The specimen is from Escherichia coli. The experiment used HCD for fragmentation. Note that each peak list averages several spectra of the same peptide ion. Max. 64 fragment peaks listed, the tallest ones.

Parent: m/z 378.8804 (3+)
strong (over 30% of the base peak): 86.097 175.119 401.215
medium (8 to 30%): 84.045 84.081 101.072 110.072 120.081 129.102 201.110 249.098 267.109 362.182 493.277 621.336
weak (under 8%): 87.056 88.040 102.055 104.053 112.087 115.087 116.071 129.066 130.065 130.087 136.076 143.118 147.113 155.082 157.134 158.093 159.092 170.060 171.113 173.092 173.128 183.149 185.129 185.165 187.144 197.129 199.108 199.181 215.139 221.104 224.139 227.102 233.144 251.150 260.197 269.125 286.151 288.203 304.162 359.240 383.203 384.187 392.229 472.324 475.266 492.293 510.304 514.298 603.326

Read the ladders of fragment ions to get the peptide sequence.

Since the precursor at m/z 378.8804 has charge 3+, its neutral mass is 1133.619 Da.

Beginning at water plus a proton (19.018), read the y ions from the C-terminus:
y1 175.119: +156.101 = R
y2 304.162: +129.043 = E
y3 401.215: +97.053 = P
y4 514.298: +113.083 = L/I
From: last y ion; to: whole peptide (MH+); difference: 620.33 = a stretch of undetermined residues

The b-ion series, read from the N-terminus, with a start of 1.007 (one proton):
b2 267.109: +266.102 = a gap that could be E + H
b4 493.277: +226.168 = tentatively L/I + L/I
b5 621.336: +128.059 = Q

Sequence with mass gaps: <266.102><226.168>QLPER. L stands for leucine or isoleucine, which have the same mass.

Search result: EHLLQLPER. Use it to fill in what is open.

EH accounts for the 266.102 gap (calc. 266.102).
LL accounts for the 226.168 gap (calc. 226.168).
Whole peptide: calculated 1133.619 Da, measured 1133.619.

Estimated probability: 99%
Explained peaks:
* 175.12 = y1
* 304.16 = y2
* 401.22 = y3
* 201.11 = y3^2+
* 514.30 = y4
* 267.11 = b2
* 493.28 = b4
* 621.34 = b5
* 158.09 = y1-NH3
* 286.15 = y2-H2O
* 383.20 = y3-H2O
* 384.19 = y3-NH3
* 249.10 = b2-H2O
* 362.18 = b3-H2O
* 475.27 = b4-H2O
* 603.33 = b5-H2O
* 102.06 = a1
* 199.11 = internal-PE-CO
* 227.10 = internal-PE
* 251.15 = internal-HL
* 492.29 = internal-HLLQ
* 84.05 = E-H2O immonium
* 86.10 = L/I immonium
* 101.07 = Q immonium
* 110.07 = H immonium
* 112.09 = R-NH3 immonium